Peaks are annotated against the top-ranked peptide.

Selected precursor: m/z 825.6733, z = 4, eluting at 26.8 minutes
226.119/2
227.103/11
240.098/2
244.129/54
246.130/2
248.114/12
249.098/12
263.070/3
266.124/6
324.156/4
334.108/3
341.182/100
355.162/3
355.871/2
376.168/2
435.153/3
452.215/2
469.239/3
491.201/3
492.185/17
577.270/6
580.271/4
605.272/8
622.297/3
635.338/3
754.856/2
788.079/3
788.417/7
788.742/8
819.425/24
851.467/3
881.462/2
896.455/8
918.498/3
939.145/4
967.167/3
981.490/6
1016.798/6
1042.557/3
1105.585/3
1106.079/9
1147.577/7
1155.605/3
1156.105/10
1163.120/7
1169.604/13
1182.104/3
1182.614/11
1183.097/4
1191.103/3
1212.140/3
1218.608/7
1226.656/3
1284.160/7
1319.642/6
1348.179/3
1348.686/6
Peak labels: 244.13 [y2], 341.18 [y3], 469.24 [y4], 266.12 [b2], 622.30 [b5], 226.12 [y2-18], 227.10 [y2-17], 324.16 [y3-17], 452.22 [y4-17], 580.27 [y5-17], 248.11 [b2-18], 249.10 [b2-17], 376.17 [b3-18], 491.20 [b4-18], 492.19 [b4-17], 605.27 [b5-17], 1182.10 [b22-17^2], 355.16 [internal-PEQ]
Call: QHQDIPVPRPPGPRPAPPQQEGPPEQQPPQ, low, 60% or other, low, 40%
Precursor neutral mass: 3298.664 Da

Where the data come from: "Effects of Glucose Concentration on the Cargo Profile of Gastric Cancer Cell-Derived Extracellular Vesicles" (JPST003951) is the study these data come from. The sample material stems from Mus musculus. Cleavage enzyme: trypsin. The instrument was Q Exactive.